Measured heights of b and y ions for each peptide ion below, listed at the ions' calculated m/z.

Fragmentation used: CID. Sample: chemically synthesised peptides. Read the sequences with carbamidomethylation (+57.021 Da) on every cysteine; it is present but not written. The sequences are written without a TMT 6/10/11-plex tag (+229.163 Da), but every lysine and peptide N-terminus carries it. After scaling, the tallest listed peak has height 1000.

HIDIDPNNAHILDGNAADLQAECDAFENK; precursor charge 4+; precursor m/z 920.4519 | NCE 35
<pre>
376.276: 70 "y1"
412.229: 10 "b5 2+"
490.319: 170 "y2"
556.766: 20 "y7 2+"
595.340: 10 "b3"
610.317: 10 "b9 2+"
619.361: 220 "y3"
621.287: 20 "y8 2+"
647.332: 60 "b16 3+"
656.806: 10 "y9 2+"
678.847: 30 "b10 2+"
708.424: 20 "b4"
709.354: 140 "b18 3+"
720.835: 20 "y10 2+"
735.389: 30 "b11 2+"
747.048: 40 "b19 3+"
766.430: 160 "y4"
777.377: 30 "y11 2+"
789.735: 110 "b20 3+"
791.931: 50 "b12 2+"
813.414: 300 "b21 3+"
820.727: 20 "y20 3+"
823.451: 130 "b5"
837.467: 60 "y5"
844.406: 10 "y21 3+"
849.444: 110 "b13 2+"
856.428: 190 "b22 3+"
870.409: 20 "y13 2+"
877.955: 20 "b14 2+"
882.420: 10 "y22 3+"
905.928: 30 "y14 2+"
909.771: 10 "b23 3+"
934.976: 80 "b15 2+"
948.114: 230 "b24 3+"
952.494: 100 "y6"
952.786: 60 "y24 3+"
962.949: 40 "y15 2+"
970.495: 50 "b16 2+"
971.793: 600 "b25 3+"
991.460: 10 "y16 2+"
1006.013: 70 "b17 2+"
1020.815: 340 "b26 3+"
1063.527: 1000 "b18 2+"
1101.844: 430 "b28 3+"
1105.515: 10 "y18 2+"
1112.524: 100 "y7"
1120.069: 130 "b19 2+"
1184.098: 290 "b20 2+"
1219.627: 160 "b9"
1241.567: 50 "y8"
1284.138: 110 "b22 2+"
1312.604: 50 "y9"
1364.153: 30 "b23 2+"
1421.667: 20 "b24 2+"
1457.185: 20 "b25 2+"
</pre>

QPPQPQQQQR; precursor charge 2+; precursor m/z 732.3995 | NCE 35
<pre>
358.229: 400 "b1"
431.236: 10 "y3"
455.282: 20 "b2"
505.262: 40 "y8 2+"
553.789: 620 "y9 2+"
559.295: 20 "y4"
680.393: 140 "b4"
784.406: 220 "y6"
905.504: 20 "b6"
912.465: 20 "y7"
1009.517: 90 "y8"
1033.563: 20 "b7"
1106.570: 1000 "y9"
1161.621: 10 "b8"
1289.680: 20 "b9"
</pre>

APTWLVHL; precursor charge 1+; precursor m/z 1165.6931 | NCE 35
<pre>
481.313: 10 "y4"
499.308: 30 "b3"
667.393: 40 "y5"
685.387: 160 "b4"
798.471: 570 "b5"
865.493: 250 "y7"
897.540: 1000 "b6"
1034.599: 600 "b7"
</pre>

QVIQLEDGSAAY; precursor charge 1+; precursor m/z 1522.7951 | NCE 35
<pre>
457.297: 178 "b2"
570.381: 289 "b3"
698.440: 467 "b4"
811.524: 333 "b5"
940.567: 444 "b6"
1055.593: 1000 "b7"
1112.615: 156 "b8"
1199.647: 267 "b9"
1270.684: 289 "b10"
1341.721: 489 "b11"
</pre>

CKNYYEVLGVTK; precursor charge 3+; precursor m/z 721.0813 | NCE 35
<pre>
373.752: 20 "y5 2+"
376.276: 210 "y1"
390.201: 20 "b1"
431.254: 20 "b3 2+"
477.323: 410 "y2"
512.786: 110 "b4 2+"
576.392: 180 "y3"
594.318: 110 "b5 2+"
633.413: 750 "y4"
650.871: 30 "y9 2+"
658.839: 780 "b6 2+"
707.893: 30 "y10 2+"
708.373: 660 "b7 2+"
746.497: 340 "y5"
747.459: 70 "b2"
764.915: 1000 "b8 2+"
793.426: 380 "b9 2+"
842.960: 360 "b10 2+"
845.566: 110 "y6"
861.502: 20 "b3"
886.522: 20 "y11 2+"
893.484: 150 "b11 2+"
974.608: 60 "y7"
1137.672: 20 "y8"
1415.739: 20 "b7"
1585.845: 10 "b9"
</pre>